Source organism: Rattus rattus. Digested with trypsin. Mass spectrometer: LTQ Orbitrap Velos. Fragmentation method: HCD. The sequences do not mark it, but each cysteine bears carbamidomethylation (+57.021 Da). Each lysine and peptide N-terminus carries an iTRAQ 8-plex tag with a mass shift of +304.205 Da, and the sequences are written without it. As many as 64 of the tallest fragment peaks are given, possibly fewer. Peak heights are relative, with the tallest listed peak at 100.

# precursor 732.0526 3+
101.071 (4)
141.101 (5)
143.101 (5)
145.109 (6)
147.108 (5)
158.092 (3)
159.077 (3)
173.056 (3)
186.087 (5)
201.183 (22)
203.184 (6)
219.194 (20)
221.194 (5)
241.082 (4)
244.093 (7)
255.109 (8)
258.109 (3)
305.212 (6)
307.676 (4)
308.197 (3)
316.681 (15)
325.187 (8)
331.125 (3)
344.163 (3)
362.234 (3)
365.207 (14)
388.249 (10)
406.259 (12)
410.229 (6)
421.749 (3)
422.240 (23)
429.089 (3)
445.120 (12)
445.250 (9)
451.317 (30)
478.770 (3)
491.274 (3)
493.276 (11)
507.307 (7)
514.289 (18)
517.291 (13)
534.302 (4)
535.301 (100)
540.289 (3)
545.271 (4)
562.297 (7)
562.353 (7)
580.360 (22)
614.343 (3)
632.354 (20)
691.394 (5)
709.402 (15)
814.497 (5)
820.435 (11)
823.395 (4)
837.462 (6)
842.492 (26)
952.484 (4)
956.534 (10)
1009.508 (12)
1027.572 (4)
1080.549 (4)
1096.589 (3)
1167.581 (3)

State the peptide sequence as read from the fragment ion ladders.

The 3+ precursor ion, m/z 732.0526, has neutral mass 2193.136 Da.

Reading from the C-terminal end, the y series starts at water plus a proton (19.018):
y1 451.317: +432.299 = K(+304.21)
y2 580.360: +129.043 = E
y3 709.402: +129.042 = E
y4 837.462: +128.060 = Q
y5 952.484: +115.022 = D
y6 1009.508: +57.024 = G
y7 1080.549: +71.041 = A
y8 1167.581: +87.032 = S
Whole peptide (MH+) minus the last y ion: 1026.56 = a stretch that the mass alone does not identify

Start at 1.007 (a proton) and follow the b series from the N-terminus:
b1 406.259: +405.252 = T with the terminal +304.21
b2 535.301: +129.042 = E
b3 632.354: +97.053 = P
b5 842.492: +210.138 = perhaps L/I + P (order unknown)
b6 956.534: +114.042 = N
b7 1027.572: +71.038 = A

Together the steps give TEP[gap 210.138]NASAGDQEEK, with each open stretch written as its mass.

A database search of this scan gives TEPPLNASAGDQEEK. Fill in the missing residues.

- PL: calculated 210.137, observed 210.138
Total: 2193.137 Da calculated, 2193.136 Da from the precursor.

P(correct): 99%
Assigned peaks:
* 535.301 = b2+
* 451.317 = y1+
* 842.492 = b5+
* 422.240 = int PPLN
* 580.360 = y2+
* 632.354 = b3+
* 709.402 = y3+
* 517.291 = b2-H2O+
* 406.259 = b1+
* 1009.508 = y6+
* 820.435 = y4-NH3+
* 493.276 = int PPLNA
* 956.534 = b6+
* 325.187 = int PLN
* 244.093 = int DQ
* 507.307 = a2+
* 562.353 = y2-H2O+
* 305.212 = intact tag
* 410.229 = y4-H2O++
* 837.462 = y4+
* 814.497 = a5+
* 186.087 = int NA
* 691.394 = y3-H2O+
* 952.484 = y5+
* 1080.549 = y7+
* 1027.572 = b7+
* 101.071 = imm Q
* 159.077 = int AS
* 308.197 = int PPL
* 258.109 = int QE
* 173.056 = int GD
* 331.125 = int SAGD
* 1167.581 = y8+
* 1096.589 = b8-H2O+
* 614.343 = b3-H2O+
* 158.092 = int NA-CO